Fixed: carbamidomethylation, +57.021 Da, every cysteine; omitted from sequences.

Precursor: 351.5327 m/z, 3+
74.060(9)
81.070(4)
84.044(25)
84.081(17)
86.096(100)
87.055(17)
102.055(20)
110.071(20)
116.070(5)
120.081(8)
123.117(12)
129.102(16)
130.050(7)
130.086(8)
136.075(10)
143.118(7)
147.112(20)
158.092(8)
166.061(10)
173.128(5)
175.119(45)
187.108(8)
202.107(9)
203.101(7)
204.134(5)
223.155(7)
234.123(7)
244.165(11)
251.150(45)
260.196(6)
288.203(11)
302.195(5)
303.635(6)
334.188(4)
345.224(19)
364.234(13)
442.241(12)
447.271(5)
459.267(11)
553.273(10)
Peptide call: IHLTENGIR [near certain, 99%]
Mods: none | Chemical formula: C45H77N15O14 | Monoisotopic mass: 1051.5774 Da | Precursor mass error: -1.1 ppm | Backbone bonds with an ion: 6 of 8 | Protein: Leucine--tRNA ligase, cytoplasmic (LARS1, Q9P2J5) | Protein positions: 1156-1164 | Protein's organism: Homo sapiens | Neutral mass: 1051.576 Da
Interpreted peaks:
74.060(9) Imm-T
81.070(4) ?
84.044(25) Imm-E-H2O
84.081(17) ?
86.096(100) Imm-L/I
87.055(17) Imm-N
102.055(20) Imm-E
110.071(20) Imm-H
116.070(5) ?
120.081(8) ?
123.117(12) ?
129.102(16) ?
130.050(7) ?
130.086(8) ?
136.075(10) ?
143.118(7) ?
147.112(20) ?
158.092(8) y1-NH3
166.061(10) ?
173.128(5) ?
175.119(45) y1
187.108(8) ?
202.107(9) ?
203.101(7) ?
204.134(5) ?
223.155(7) a2
234.123(7) ?
244.165(11) ?
251.150(45) b2
260.196(6) ?
288.203(11) y2
302.195(5) ?
303.635(6) ?
334.188(4) ?
345.224(19) y3
364.234(13) b3
442.241(12) y4-NH3
447.271(5) b4-H2O
459.267(11) y4
553.273(10) ?

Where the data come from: Organisms in this study: Caenorhabditis elegans and Homo sapiens. Peptides were generated by digestion with trypsin. Instrument: Q Exactive HF, HCD.